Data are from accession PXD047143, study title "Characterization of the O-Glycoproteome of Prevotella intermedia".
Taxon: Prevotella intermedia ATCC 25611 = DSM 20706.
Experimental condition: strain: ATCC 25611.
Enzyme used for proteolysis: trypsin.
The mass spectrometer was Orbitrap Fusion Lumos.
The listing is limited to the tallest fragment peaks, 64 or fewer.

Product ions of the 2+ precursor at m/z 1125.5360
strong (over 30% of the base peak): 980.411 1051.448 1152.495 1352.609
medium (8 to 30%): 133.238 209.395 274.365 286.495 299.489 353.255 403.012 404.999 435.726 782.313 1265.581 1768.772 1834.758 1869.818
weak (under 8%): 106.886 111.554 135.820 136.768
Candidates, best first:
1. LGPLTSSNQSLTAPTSNNEM(diox)R (prob. 0.35)
Fragment annotation:
* 782.31 = y6
* 980.41 = y8
* 1051.45 = y9
* 1152.50 = y10
* 1265.58 = y11
* 1352.61 = y12
* 1768.77 = y16
* 1869.82 = y17